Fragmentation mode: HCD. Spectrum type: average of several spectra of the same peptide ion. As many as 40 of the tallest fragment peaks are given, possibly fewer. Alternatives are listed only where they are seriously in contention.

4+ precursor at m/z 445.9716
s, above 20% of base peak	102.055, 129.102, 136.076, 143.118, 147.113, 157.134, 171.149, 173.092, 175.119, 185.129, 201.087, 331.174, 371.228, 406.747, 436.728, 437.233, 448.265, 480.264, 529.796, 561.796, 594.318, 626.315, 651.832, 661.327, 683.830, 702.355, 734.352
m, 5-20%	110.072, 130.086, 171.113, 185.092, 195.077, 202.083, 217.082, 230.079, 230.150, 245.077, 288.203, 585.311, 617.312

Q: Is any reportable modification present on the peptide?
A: Yes. Mods: oxidation on M8.

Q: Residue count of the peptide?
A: 16 residues in total.

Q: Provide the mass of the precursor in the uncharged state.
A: M = (m/z − 1.00728) × 4 = 1779.857 Da.

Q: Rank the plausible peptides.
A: {"LAETDEYM(ox)AGGKRPAR": "near certain, 99%"}

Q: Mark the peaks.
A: 102.06 immonium E, 136.08 immonium Y, 157.13 a2, 173.09 internal AE-28, 175.12 y1, 185.13 b2, 201.09 internal AE, 217.08 internal TD, 245.08 internal DE, 371.23 y7^2+, 406.75 y8^2+, 448.27 y9-64^2+, 480.26 y9^2+, 529.80 y10-64^2+, 561.80 y10^2+, 594.32 y11-64^2+, 617.31 y11-18^2+, 626.32 y11^2+, 651.83 y12-64^2+, 683.83 y12^2+, 702.36 y13-64^2+, 734.35 y13^2+

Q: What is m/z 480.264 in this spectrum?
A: The ion observed at m/z 480.264 is y9^2+. It represents the last 9 residues (MAGGKRPAR), charge 2+.

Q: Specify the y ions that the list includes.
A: y1, y7, y8, y9, y10, y11, y12 and y13.